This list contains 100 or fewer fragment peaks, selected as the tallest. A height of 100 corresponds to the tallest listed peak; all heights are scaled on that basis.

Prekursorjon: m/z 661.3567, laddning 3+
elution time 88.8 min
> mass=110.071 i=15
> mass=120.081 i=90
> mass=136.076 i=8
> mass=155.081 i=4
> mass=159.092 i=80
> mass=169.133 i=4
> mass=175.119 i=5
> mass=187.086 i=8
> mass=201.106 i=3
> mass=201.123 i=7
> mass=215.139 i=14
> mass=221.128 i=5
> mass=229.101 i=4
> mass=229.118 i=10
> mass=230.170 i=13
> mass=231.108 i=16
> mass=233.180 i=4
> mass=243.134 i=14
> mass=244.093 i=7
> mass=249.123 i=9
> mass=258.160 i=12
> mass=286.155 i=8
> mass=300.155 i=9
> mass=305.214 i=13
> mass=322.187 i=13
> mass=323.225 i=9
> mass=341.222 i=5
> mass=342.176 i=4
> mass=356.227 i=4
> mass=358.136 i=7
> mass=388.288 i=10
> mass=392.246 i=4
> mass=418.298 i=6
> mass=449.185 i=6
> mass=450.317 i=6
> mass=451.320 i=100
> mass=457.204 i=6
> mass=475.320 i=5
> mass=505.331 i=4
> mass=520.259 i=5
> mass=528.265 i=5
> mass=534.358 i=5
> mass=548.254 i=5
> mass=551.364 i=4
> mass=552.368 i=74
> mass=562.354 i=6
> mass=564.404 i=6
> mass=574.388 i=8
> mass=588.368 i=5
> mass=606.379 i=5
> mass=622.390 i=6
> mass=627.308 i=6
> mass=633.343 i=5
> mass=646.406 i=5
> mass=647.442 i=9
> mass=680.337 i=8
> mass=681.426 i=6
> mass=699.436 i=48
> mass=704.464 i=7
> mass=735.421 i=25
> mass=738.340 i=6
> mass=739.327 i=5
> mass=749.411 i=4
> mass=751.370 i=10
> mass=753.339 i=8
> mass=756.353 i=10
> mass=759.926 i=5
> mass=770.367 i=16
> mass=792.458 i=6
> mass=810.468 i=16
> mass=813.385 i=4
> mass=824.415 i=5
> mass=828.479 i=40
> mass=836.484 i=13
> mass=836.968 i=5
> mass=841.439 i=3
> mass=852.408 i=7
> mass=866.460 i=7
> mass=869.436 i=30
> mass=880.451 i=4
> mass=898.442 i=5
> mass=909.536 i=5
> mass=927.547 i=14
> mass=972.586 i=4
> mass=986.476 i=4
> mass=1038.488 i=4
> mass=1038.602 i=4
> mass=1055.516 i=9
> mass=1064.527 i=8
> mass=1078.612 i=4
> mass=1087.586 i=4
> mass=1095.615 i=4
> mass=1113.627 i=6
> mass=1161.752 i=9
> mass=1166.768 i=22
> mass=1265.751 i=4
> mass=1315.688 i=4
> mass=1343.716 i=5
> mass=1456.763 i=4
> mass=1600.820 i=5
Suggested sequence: IEGLDQNVWVEFTK[TMTpro] 0.99
Molecular formula: C85[13C]7H141N19[15N]2O27
Calculated mass: 1981.0481 Da
Precursor mass error: +0.1 ppm
Explained intensity: 61%
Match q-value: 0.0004
Measured neutral mass: 1981.048 Da
Order taken from the database: I1-E2, L4-D5, Q6-N7
Peak labels:
451.32 y1
552.37 y2
699.44 y3
828.48 y4
927.55 y5
1113.63 y6
243.13 b2
300.16 b3
528.27 b5
770.37 b7
869.44 b8
1055.52 b9
534.36 y2-H2O
681.43 y3-H2O
810.47 y4-H2O
909.54 y5-H2O
1095.62 y6-H2O
753.34 b7-NH3
852.41 b8-NH3
1038.49 b9-NH3
215.14 a2
841.44 a8
201.12 internal LD-CO
221.13 internal FT-CO
229.12 internal LD
244.09 internal DQ
249.12 internal FT
258.16 internal VW-CO
286.16 internal VW
342.18 internal QNV
358.14 internal DQN
457.20 internal DQNV
120.08 imm F
159.09 imm W
305.21 cleaved tag

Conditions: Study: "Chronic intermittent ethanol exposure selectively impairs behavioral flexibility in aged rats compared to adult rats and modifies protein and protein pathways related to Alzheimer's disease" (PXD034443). The sample derives from Rattus norvegicus. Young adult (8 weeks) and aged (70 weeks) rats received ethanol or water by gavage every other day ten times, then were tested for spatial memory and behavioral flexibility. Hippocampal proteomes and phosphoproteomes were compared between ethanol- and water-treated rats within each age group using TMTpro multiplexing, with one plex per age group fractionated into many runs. The sample: material: hippocampus; time: young adult (8 weeks old at start); tmt mix: ethanol gavage and water gavage rats; fraction: 20. Digestion was done with trypsin. Instrument: Q Exactive HF.